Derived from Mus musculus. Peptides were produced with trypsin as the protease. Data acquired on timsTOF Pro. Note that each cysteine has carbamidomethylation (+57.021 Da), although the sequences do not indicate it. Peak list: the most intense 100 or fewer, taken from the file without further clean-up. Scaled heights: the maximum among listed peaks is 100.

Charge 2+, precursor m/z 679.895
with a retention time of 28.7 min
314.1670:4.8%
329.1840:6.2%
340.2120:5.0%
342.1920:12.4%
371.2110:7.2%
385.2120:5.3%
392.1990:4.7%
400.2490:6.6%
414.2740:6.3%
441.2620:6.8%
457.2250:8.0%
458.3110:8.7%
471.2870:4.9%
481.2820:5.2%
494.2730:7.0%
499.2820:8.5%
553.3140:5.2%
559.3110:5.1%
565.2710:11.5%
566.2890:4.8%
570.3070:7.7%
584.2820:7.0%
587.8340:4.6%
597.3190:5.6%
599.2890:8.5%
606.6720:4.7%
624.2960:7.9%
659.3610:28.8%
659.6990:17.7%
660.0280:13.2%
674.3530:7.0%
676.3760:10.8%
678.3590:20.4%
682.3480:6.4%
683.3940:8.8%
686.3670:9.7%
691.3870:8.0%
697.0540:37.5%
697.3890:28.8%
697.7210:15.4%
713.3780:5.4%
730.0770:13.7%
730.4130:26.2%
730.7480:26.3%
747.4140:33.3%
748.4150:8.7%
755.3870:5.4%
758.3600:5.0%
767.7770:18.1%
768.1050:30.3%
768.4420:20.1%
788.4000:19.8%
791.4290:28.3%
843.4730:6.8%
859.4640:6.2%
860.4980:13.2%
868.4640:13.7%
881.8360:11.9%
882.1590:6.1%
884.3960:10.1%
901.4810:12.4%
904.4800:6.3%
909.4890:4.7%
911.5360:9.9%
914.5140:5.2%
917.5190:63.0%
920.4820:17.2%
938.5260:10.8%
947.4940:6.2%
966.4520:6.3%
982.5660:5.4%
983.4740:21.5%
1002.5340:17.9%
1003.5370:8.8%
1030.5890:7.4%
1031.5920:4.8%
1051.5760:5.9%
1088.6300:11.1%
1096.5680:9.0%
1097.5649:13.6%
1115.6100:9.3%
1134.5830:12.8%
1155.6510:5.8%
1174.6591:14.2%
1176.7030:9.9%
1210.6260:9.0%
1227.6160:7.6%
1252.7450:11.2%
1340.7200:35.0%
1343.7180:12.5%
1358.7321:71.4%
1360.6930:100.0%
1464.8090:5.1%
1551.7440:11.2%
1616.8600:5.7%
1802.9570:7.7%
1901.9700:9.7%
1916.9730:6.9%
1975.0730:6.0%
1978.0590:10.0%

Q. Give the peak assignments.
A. 458.31 = y4+; 676.38 = y5+; 747.41 = y6+; 860.50 = y7+; 917.52 = y8+; 1030.59 = y9+; 1174.66 = y11+; 587.83 = y11++; 329.18 = b4+; 499.28 = b6+; 901.48 = b9+; 659.36 = y5-NH3+; 843.47 = y7-NH3+; 481.28 = b6-H2O+; 748.42 = y6+ isotope; 1031.59 = y9+ isotope

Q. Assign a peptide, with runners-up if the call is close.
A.
1. IASGLGLAW(diox)IIGR | fairly confident

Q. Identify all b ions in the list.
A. b4, b6 and b9.

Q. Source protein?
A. Glutathione S-transferase 3, mitochondrial (Mgst3, Q9CPU4), residues 85 to 97.

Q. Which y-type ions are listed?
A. y4, y5, y6, y7, y8, y9 and y11.